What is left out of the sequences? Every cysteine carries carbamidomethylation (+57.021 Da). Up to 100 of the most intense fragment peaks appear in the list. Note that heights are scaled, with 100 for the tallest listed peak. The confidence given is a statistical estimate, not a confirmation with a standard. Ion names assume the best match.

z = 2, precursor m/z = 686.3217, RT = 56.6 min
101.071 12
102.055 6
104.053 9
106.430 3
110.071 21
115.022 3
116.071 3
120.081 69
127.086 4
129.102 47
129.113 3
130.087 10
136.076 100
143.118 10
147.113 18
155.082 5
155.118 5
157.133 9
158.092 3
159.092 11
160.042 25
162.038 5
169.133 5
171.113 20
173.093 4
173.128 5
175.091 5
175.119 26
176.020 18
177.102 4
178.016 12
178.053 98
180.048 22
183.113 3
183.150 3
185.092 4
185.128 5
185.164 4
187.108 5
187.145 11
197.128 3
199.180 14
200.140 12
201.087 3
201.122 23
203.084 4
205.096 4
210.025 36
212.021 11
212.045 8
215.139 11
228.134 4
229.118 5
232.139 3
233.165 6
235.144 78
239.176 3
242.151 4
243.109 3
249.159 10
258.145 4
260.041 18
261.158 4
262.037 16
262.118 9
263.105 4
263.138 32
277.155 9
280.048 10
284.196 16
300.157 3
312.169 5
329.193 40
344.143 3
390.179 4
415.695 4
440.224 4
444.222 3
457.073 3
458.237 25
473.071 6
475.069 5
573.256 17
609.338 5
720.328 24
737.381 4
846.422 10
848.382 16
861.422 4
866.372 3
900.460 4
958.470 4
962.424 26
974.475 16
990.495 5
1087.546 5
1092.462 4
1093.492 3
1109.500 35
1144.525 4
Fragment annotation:
- 175.12: y1
- 232.14: y2
- 329.19: y3
- 458.24: y4
- 573.26: y5
- 720.33: y6
- 848.38: y7
- 962.42: y8
- 1109.50: y9
- 263.14: b2
- 158.09: y1-17
- 312.17: y3-17
- 440.22: y4-18
- 415.70: y7-18^2
- 1092.46: y9-17
- 235.14: a2
- 390.18: int FNQ
- 101.07: Q immonium
- 102.06: E immonium
- 120.08: F immonium
- 129.11: R immonium
- 136.08: Y immonium
Peptide call: YVFNQFDEPGR 0.99
Intensity explained: 41%; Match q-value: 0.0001; Order not fixed by the main ion series: Y1-V2

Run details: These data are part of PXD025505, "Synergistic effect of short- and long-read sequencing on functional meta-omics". The protease here was trypsin. Mass spectrometer: Q Exactive HF.